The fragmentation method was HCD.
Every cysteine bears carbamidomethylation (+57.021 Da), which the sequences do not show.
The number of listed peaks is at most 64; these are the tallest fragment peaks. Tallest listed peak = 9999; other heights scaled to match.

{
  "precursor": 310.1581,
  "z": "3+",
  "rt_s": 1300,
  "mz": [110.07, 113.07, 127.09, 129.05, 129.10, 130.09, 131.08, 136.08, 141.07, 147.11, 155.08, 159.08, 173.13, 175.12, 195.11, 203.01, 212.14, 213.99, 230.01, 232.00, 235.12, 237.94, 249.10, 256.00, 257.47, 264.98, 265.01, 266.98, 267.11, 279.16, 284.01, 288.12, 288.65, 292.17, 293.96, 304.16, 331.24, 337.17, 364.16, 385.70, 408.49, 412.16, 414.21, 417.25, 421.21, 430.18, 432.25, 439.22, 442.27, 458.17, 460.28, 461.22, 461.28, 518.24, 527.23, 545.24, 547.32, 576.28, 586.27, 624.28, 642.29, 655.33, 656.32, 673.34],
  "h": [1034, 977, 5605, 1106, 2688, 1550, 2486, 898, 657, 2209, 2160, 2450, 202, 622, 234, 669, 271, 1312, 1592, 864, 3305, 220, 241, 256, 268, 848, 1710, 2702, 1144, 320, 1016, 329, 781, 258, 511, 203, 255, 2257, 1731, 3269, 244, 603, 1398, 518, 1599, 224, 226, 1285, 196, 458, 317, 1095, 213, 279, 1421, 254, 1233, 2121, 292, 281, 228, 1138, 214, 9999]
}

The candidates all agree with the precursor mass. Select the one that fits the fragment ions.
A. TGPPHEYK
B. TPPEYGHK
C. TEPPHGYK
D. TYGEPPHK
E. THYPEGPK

Option A, TGPPHEYK. Per candidate, the matched b and y ions number 9 for A, 2 for B, 2 for C, 3 for D and 2 for E.

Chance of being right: 0.99
Identified fragments:
ion	m/z
immonium H	110.07
int. GP-CO	127.09
y1-H2O	129.10
y1-NH3	130.09
a2	131.08
immonium Y	136.08
b2-H2O	141.07
y1	147.11
int. GP	155.08
b2	159.08
int. PP	195.11
int. PH	235.12
int. HE-H2O	249.10
y6+++	257.47
int. HE	267.11
y4++	288.65
y2-H2O	292.17
y5++	337.17
int. PHE	364.16
y6++	385.70
int. HEY-H2O	412.16
y7++	414.21
y3-H2O	421.21
int. HEY	430.18
y3	439.22
int. PPHE	461.22
int. PHEY	527.23
y4	576.28
int. PPHEY	624.28
y5-H2O	655.33
y5	673.34